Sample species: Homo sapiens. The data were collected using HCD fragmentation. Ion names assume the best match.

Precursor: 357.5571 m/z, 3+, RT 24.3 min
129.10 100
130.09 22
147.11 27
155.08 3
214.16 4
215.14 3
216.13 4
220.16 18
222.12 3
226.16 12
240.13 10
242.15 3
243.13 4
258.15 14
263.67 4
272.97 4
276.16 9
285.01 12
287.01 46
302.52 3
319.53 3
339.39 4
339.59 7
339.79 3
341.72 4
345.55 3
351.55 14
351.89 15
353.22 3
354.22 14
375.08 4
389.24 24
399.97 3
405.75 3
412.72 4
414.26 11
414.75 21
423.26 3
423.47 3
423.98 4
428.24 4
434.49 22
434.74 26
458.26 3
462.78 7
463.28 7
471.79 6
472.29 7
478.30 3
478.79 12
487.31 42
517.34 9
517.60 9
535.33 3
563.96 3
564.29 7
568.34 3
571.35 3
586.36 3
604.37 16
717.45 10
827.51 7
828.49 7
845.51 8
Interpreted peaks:
* 147.11 = y1 +K
* 276.16 = y2 +E
* 389.24 = y3 +L
* 517.34 = y4 +K
* 604.37 = y5 +S
* 717.45 = y6 +L
* 845.51 = y7 +Q
* 423.26 = y7++
* 487.31 = y8++ +K
* 226.16 = b2 +PK
* 354.22 = b3 +Q
* 341.72 = b6++ +LSK
* 462.78 = b8++ +LE
* 129.10 = y1-H2O
* 130.09 = y1-NH3
* 258.15 = y2-H2O
* 586.36 = y5-H2O
* 828.49 = y7-NH3
* 414.75 = y7-NH3++
* 478.30 = y8-H2O++
* 478.79 = y8-NH3++
* 351.55 = prec-H2O+++
* 351.89 = prec-NH3+++
* 214.16 = internal QL-CO
* 215.14 = internal LE-CO
* 216.13 = internal SK
* 242.15 = internal QL
* 243.13 = internal LE
* 458.26 = internal SKLE
* 463.28 = b8++ M+1
Candidate: PKQLSKLEK
Est. probability: 0.99
Also possible: n/a
Modifications: none; Precursor error: -0.1 ppm; Intensity explained: 62%; Cleavages seen: 8 of 8; Protein match: D-aminoacyl-tRNA deacylase 1 (DTD1, Q8TEA8); Species: Homo sapiens; Observed mass: 1069.649 Da